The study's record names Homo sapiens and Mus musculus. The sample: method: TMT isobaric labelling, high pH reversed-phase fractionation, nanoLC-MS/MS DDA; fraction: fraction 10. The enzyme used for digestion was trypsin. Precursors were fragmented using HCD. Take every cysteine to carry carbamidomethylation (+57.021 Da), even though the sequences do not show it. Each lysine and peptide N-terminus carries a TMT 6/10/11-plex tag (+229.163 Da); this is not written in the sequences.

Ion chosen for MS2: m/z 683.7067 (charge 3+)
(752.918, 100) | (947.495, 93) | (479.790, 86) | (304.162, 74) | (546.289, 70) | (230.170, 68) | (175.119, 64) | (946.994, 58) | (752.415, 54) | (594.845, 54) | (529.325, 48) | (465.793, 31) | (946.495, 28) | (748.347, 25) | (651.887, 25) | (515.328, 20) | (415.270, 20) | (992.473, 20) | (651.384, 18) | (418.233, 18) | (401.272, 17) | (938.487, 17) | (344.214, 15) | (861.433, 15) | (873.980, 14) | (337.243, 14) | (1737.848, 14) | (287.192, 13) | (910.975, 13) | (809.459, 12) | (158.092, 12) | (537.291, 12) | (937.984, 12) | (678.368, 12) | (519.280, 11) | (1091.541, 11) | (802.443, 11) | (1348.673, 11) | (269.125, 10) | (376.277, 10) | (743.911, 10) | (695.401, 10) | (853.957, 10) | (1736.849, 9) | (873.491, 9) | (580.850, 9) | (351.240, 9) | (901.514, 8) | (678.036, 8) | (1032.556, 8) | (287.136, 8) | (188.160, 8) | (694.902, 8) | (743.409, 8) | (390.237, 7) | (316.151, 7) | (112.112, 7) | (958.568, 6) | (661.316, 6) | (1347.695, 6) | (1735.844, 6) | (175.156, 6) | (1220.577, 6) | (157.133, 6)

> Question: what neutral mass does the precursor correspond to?
The calculation (m/z − 1.00728) × 3 returns 2048.098 Da.

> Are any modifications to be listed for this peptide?
No, there is none to report.

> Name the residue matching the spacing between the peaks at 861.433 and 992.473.
The gap amounts to 131.040; the matching residue is methionine (M) at residue mass 131.040.

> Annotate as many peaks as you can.
175.119 is y1, 304.162 is y2, 546.289 is y4, 661.316 is y5, 748.347 is y6, 861.433 is y7, 992.473 is y8, 1091.541 is y9, 1220.577 is y10, 344.214 is b1, 351.240 is b2 2+, 415.270 is b3 2+, 958.568 is b4, 479.790 is b4 2+, 529.325 is b5 2+, 594.845 is b6 2+, 651.384 is b7 2+, 694.902 is b8 2+, 752.415 is b9 2+, 158.092 is y1-NH3, 287.136 is y2-NH3, 743.409 is b9-H2O 2+, 743.911 is b9-NH3 2+, 678.036 is prec-NH3 3+, 316.151 is internal-ISD, 230.170 is cleaved tag, 651.887 is b7 2+ M+1, 678.368 is prec-NH3 3+ M+1, 695.401 is b8 2+ M+1

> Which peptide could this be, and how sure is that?
NKQEVMISDLEER [99%]